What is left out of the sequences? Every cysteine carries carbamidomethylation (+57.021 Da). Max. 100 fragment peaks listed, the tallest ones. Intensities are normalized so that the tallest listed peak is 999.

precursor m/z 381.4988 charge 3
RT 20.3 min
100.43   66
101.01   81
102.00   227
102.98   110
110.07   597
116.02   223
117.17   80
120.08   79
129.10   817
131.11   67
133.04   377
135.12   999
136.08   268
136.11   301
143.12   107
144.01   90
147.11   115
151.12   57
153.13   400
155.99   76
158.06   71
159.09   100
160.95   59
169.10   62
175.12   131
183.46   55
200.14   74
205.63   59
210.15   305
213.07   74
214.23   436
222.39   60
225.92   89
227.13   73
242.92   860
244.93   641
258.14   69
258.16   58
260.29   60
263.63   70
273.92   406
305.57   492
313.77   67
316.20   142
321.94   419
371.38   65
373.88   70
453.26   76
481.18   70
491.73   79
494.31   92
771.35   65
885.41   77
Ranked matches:
#1 CPNCGTHYK[+6.0201]: 90%
Modifications: a heavy SILAC label on K9
Formula: C40[13C]6H69N15O15S2
Precursor mass error: +0.5 ppm
Intensity explained: 32%
Backbone bonds with an ion: 6 of 8
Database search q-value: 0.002
Residues the ladder does not order: C4-T6
Fragment annotation:
mz,ion
153.13,y1 +K[+6.0201]
316.20,y2 +Y
453.26,y3 +H
227.13,y3 2+
771.35,y6 +CGT
885.41,y7 +N
491.73,y8 2+ +P
135.12,y1-H2O
136.11,y1-NH3
133.04,a1
110.07,immonium H
136.08,immonium Y

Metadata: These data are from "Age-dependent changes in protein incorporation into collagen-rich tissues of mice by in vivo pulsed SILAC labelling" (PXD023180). Biological source: Mus musculus. Experimental condition: treatment: pulsed SILAC heavy lysine diet. Proteolytic enzyme: trypsin. Fragmentation | HCD.